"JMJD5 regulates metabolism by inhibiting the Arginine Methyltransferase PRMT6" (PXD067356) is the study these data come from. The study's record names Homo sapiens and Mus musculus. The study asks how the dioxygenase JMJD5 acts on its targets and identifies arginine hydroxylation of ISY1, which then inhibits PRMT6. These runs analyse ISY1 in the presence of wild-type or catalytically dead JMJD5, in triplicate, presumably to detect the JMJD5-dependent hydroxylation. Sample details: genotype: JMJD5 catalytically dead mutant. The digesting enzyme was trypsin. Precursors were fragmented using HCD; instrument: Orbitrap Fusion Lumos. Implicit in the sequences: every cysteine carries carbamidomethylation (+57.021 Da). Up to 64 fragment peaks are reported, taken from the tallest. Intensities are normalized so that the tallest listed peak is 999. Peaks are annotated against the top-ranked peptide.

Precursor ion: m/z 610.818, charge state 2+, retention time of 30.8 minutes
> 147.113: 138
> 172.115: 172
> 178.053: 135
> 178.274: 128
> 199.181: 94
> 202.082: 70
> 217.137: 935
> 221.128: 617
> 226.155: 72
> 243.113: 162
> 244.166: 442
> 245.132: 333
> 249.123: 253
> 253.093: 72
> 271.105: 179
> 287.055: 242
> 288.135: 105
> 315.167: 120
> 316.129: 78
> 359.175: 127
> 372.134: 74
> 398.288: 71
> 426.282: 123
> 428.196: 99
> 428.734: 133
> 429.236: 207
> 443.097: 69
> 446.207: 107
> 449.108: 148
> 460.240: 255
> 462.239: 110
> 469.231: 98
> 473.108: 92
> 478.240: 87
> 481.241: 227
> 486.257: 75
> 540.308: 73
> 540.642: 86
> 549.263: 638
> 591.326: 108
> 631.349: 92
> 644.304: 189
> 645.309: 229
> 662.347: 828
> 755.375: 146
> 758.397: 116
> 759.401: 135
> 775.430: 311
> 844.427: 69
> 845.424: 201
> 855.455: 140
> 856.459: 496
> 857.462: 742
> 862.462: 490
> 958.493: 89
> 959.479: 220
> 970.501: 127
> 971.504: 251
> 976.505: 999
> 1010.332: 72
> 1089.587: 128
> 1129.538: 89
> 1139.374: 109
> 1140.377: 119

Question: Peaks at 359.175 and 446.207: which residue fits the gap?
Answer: Gap of 87.032 observed, consistent with residue mass 87.032 for serine (S).

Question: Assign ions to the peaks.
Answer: 147.11 y1, 549.26 y5, 662.35 y6, 775.43 y7, 862.46 y8, 976.51 y9, 1089.59 y10, 245.13 b2, 359.18 b3, 446.21 b4, 759.40 b7, 758.40 y7-NH3, 958.49 y9-H2O, 959.48 y9-NH3, 428.20 b4-H2O, 217.14 a2, 202.08 int. NS, 315.17 int. LNS

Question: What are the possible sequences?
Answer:
  MLNSLISNNSK | very high

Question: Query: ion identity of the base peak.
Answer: Assignment for m/z 976.505: y9, i.e. the last 9 residues (NSLISNNSK), charge 1+.

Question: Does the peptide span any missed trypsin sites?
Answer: None.

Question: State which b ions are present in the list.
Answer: b2, b3, b4 and b7.

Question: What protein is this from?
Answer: MLX-interacting protein (MLXIP, Q9HAP2, Homo sapiens), residues 741 to 751.